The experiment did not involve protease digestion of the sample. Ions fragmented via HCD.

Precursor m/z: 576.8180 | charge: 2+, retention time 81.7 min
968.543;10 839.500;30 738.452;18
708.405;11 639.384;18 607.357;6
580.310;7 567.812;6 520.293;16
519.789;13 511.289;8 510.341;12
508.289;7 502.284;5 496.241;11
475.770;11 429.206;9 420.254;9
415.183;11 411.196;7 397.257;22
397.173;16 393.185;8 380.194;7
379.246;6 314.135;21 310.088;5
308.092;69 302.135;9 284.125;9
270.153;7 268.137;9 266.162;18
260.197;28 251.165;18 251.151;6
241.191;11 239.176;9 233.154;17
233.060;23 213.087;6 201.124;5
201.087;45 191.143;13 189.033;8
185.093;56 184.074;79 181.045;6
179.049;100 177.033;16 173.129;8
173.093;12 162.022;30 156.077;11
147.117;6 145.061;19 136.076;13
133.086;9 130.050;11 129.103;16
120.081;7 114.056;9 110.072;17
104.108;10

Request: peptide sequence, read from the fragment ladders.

A neutral mass of 1151.621 Da follows from the precursor at m/z 576.8180 with charge 2+.

y ladder from the C-terminus, baseline water + proton = 19.018:
y2 260.197: +241.179 = possibly K + L/I
y3 397.257: +137.060 = H
y4 510.341: +113.084 = L/I
y5 639.384: +129.043 = E
y6 738.452: +99.068 = V
y7 839.500: +101.048 = T
y8 968.543: +129.043 = E
The whole peptide (MH+) lies 184.09 above the last y ion, matching possibly P + S

b series from the N-terminal end, starting value H+ (1.007):
b1 114.056: +113.049 = A with the terminal +42.01
b2 185.093: +71.037 = A
b3 314.135: +129.042 = E
b4 415.183: +101.048 = T

Putting the steps together: (+42.01)-AAETVELH[241.179 Da]. This is not a full sequence. I and L are not distinguished.

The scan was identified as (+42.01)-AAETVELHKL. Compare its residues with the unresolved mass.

241.179 Da is KL, whose residues add up to 241.179.
The peptide's calculated mass is 1151.619 Da.

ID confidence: 0.99
Peak annotations:
  260.20 y2 +KL
  397.26 y3 +H
  510.34 y4 +L
  639.38 y5 +E
  738.45 y6 +V
  839.50 y7 +T
  420.25 y7(2+)
  968.54 y8 +E
  520.29 y9(2+) +A
  114.06 b1 +(+42.01)-A
  185.09 b2 +A
  314.14 b3 +E
  415.18 b4 +T
  379.25 y3-H2O
  475.77 y8-H2O(2+)
  511.29 y9-H2O(2+)
  397.17 b4-H2O
  496.24 b5-H2O
  567.81 parent-H2O(2+)
  284.13 int. AET-H2O
  302.14 int. AET
  380.19 int. ELH
  508.29 int. ELHK
  110.07 immonium H